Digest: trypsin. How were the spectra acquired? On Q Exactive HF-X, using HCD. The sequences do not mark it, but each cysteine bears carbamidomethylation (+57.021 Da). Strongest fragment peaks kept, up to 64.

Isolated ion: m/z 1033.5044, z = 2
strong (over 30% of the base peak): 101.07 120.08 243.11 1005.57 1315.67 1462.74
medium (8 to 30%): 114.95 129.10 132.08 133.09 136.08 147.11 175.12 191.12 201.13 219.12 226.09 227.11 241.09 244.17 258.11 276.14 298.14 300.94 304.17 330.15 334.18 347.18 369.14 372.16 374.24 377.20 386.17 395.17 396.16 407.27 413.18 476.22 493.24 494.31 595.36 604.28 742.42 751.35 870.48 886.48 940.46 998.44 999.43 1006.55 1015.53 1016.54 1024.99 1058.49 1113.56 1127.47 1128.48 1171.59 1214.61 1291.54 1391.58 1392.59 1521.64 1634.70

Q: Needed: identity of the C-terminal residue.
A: Lysine, symbol K.

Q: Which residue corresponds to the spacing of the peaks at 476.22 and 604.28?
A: Peak-to-peak difference 128.06; matches glutamine (Q), residue mass 128.06.

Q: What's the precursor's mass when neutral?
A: 2064.994 Da, calculated as (m/z − 1.00728) × 2.

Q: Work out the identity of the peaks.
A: immonium Q = 101.07, immonium F = 120.08, y1-H2O+ = 129.10, y1+ = 147.11, a2+ = 191.12, b2+ = 219.12, b3-NH3+ = 330.15, b3+ = 347.18, int(NEQ) = 372.16, y3+ = 407.27, b4+ = 476.22, y4+ = 494.31, b5+ = 604.28, y6+ = 742.42, b6+ = 751.35, y7+ = 870.48, p-NH3++ = 1024.99, y9+ = 1113.56, y10+ = 1214.61, y11+ = 1315.67, y12+ = 1462.74

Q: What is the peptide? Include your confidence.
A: AFQEQFTTNEQFTSFIK 90%